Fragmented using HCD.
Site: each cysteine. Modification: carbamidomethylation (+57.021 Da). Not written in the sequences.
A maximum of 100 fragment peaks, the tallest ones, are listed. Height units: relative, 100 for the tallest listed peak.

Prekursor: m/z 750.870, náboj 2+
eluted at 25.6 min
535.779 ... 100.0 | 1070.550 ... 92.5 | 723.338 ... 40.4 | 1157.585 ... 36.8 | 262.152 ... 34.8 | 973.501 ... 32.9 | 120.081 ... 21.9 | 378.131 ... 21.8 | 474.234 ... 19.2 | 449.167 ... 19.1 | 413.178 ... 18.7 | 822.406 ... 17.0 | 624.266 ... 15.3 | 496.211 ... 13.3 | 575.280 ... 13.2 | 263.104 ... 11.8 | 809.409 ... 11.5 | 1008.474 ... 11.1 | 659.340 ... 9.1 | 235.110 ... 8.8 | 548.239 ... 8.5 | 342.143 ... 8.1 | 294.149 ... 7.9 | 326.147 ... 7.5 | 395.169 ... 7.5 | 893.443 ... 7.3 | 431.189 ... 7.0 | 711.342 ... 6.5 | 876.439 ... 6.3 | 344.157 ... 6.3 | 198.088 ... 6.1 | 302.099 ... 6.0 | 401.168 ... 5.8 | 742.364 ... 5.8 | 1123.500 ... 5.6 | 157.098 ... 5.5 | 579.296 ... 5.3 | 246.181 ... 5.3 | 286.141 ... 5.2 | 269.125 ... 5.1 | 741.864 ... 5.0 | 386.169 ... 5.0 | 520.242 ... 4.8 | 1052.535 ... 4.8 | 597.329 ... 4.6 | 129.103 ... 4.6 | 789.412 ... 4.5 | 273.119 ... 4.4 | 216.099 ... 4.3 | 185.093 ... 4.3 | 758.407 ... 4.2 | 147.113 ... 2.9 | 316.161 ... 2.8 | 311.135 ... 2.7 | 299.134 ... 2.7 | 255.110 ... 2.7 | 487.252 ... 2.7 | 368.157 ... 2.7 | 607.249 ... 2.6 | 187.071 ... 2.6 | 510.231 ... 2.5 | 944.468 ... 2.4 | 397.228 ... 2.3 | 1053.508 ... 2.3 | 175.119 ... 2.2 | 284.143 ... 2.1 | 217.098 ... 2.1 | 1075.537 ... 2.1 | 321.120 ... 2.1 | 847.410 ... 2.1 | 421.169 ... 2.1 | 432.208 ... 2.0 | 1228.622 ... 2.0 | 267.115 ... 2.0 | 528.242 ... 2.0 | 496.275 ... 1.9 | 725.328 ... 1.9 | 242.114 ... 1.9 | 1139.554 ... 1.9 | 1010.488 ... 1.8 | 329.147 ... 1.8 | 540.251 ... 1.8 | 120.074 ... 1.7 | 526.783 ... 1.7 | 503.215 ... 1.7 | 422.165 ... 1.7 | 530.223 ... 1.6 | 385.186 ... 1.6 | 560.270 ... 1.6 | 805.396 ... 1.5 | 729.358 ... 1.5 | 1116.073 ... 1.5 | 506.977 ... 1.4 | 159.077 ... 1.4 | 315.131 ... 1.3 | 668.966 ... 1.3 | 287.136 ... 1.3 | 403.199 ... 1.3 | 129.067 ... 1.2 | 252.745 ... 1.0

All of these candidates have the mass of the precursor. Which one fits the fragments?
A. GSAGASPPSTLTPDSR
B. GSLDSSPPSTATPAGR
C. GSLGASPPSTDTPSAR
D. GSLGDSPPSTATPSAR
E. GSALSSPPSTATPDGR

Answer: A

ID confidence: high
Assignments: 175.119 [y1] | 262.152 [y2] | 474.234 [y4] | 575.280 [y5] | 789.412 [y7] | 876.439 [y8] | 973.501 [y9] | 487.252 [y9²⁺] | 1070.550 [y10] | 535.779 [y10²⁺] | 1157.585 [y11] | 579.296 [y11²⁺] | 1228.622 [y12] | 216.099 [b3] | 273.119 [b4] | 344.157 [b5] | 431.189 [b6] | 528.242 [b7] | 1052.535 [y10-H2O] | 198.088 [b3-H2O] | 255.110 [b4-H2O] | 326.147 [b5-H2O] | 413.178 [b6-H2O] | 510.231 [b7-H2O] | 316.161 [a5] | 741.864 [prec-H2O²⁺] | 742.364 [prec-NH3²⁺] | 129.067 [internal-AG] | 157.098 [internal-SP-CO] | 159.077 [internal-SA] | 185.093 [internal-SP] | 286.141 [internal-PST] | 287.136 [internal-SAGA] | 401.168 [internal-TPDS] | 496.275 [internal-PPSTL] | 597.329 [internal-PPSTLT]